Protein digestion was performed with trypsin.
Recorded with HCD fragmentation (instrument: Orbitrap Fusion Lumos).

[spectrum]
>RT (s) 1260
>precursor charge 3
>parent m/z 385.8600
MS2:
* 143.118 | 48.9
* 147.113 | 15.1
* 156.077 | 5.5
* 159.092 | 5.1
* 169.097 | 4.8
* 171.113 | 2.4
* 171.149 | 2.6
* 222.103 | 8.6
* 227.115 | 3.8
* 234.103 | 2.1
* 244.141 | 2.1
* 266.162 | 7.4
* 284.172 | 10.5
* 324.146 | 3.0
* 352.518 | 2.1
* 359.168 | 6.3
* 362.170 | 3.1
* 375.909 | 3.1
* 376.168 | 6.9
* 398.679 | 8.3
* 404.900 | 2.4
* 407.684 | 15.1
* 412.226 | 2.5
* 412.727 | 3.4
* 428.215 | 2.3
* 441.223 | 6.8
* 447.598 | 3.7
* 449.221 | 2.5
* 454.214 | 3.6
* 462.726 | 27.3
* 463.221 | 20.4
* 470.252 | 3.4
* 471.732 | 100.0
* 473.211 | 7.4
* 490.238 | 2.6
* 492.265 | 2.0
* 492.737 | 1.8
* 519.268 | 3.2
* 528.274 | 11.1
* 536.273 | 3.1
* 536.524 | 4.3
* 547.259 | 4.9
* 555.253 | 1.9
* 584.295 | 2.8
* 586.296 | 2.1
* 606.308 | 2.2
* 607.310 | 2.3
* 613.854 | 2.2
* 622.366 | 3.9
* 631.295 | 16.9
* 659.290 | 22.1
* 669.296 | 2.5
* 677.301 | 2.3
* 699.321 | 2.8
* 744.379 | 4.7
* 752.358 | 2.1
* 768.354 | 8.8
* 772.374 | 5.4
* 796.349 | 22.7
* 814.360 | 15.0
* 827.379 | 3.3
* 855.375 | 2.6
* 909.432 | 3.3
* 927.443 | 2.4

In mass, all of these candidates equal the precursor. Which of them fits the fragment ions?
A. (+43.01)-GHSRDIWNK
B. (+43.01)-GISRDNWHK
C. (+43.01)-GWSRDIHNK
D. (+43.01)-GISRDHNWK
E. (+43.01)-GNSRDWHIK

The answer is B. Matched b and y ions per candidate: 2 for A, 8 for B, 2 for C, 6 for D and 2 for E.

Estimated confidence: highly likely
Matched peaks: {"147.113": "y1", "159.092": "Imm-W", "227.115": "y3-17^2", "244.141": "internal SR", "266.162": "y2-18", "284.172": "y2", "324.146": "internal WH", "352.518": "y8^3", "359.168": "internal SRD", "428.215": "y6^2", "462.726": "y7-18^2", "463.221": "y7-17^2", "470.252": "y3", "471.732": "y7^2", "473.211": "internal SRDN", "519.268": "y8-18^2", "528.274": "y8^2", "555.253": "b5-17", "584.295": "y4", "669.296": "b6-17", "699.321": "y5", "855.375": "b7-17"}